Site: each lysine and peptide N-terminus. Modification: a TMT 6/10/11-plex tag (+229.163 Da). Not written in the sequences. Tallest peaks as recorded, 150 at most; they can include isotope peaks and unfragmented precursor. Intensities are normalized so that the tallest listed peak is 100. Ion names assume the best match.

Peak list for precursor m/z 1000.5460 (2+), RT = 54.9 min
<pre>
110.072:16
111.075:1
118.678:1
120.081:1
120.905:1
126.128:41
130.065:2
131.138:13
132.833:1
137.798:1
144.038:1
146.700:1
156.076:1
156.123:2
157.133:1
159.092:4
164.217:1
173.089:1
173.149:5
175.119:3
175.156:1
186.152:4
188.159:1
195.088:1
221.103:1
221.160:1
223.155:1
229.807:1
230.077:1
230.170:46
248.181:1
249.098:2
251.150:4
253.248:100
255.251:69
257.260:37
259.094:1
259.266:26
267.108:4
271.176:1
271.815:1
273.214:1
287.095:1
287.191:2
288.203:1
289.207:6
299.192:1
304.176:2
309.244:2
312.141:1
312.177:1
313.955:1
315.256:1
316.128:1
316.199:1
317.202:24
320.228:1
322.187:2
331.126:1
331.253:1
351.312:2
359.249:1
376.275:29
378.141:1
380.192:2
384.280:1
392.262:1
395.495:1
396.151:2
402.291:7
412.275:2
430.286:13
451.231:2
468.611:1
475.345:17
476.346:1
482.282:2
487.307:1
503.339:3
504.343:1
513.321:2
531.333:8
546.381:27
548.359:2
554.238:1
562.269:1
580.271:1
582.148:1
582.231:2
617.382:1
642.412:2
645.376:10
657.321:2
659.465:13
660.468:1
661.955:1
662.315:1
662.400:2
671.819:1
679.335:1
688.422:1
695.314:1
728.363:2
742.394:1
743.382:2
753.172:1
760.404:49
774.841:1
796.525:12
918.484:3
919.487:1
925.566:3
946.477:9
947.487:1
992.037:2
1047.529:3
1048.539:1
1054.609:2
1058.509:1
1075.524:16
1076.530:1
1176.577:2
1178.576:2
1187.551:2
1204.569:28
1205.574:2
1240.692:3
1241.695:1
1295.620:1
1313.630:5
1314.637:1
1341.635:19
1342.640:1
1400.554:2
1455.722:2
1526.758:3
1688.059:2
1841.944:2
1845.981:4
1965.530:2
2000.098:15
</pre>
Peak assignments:
H immonium	110.072
H immonium iso1	111.075
reporter	126.128
reporter	131.138
W immonium	159.092
internal HL-CO	223.155
internal ND	230.077
whole tag	230.170
internal EH-H2O	249.098
internal HL	251.150
internal EE	259.094
internal EH	267.108
a1	289.207
internal WE	316.128
b1	317.202
internal HLA	322.187
internal TND	331.126
y1-NH3	359.249
y1	376.275
internal EEH-H2O	378.141
internal EHL	380.192
internal EEH	396.151
a2	402.291
b2-H2O	412.275
b2	430.286
internal EHLA	451.231
y2	475.345
y2 iso1	476.346
a3	503.339
a3 iso1	504.343
b3-H2O	513.321
b3	531.333
y3	546.381
internal WEEH	582.231
a4	617.382
b4	645.376
y4	659.465
y4 iso1	660.468
b9-H2O 2+	662.315
b5-H2O	742.394
b5-NH3	743.382
b5	760.404
y5	796.525
a6	918.484
a6 iso1	919.487
y6	925.566
b6	946.477
b6 iso1	947.487
prec-NH3 2+	992.037
a7	1047.529
a7 iso1	1048.539
y7	1054.609
b7	1075.524
b7 iso1	1076.530
a8	1176.577
b8-NH3	1187.551
b8	1204.569
b8 iso1	1205.574
y8	1240.692
y8 iso1	1241.695
a9	1313.630
a9 iso1	1314.637
b9	1341.635
b9 iso1	1342.640
Potential peptides:
- SLTNDWEEHLAVK (firm, 99%)
Mods: only the fixed ones; Molecular formula: C84[13C]8H144N20[15N]2O27; Cleavages seen: 12 of 12; Measured neutral mass: 1999.077 Da; Order taken from the database: none

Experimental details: The specimen is from Lathyrus oleraceus subsp. oleraceus. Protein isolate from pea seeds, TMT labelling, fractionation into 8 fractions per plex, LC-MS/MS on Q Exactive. Sample conditions: material: seed protein isolate. Digested with trypsin. MS used: Q Exactive.